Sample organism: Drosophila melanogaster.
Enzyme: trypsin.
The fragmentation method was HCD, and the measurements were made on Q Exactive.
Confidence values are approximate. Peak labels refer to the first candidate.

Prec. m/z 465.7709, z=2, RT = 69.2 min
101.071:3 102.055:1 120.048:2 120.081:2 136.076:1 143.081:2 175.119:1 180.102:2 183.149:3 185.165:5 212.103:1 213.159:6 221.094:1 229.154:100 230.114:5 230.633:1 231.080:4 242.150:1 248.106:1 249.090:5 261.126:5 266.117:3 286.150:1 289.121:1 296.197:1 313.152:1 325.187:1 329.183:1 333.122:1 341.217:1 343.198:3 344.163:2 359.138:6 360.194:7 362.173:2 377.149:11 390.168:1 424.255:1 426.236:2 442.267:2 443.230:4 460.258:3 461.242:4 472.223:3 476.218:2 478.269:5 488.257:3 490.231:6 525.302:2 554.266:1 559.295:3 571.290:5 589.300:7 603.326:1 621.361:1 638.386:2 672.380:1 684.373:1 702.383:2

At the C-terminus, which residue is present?
P (proline).

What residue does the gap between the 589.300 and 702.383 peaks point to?
Subtraction gives 113.083, which matches the residue mass of leucine or isoleucine (L/I) (113.084).

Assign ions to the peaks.
229.154 (y2 +LP) | 329.183 (b3 +ISQ) | 476.218 (b4 +M(ox)) | 589.300 (b5 +L) | 702.383 (b6 +I) | 525.302 (b5-CH4SO) | 571.290 (b5-H2O) | 638.386 (b6-CH4SO) | 684.373 (b6-H2O) | 261.126 (internal M(ox)L) | 101.071 (Q immonium)

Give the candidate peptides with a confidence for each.
ISQM(ox)LILP [good]

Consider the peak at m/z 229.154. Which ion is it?
The m/z 229.154 peak is y2, meaning the last 2 residues (LP), charge 1+.

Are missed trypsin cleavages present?
It has none.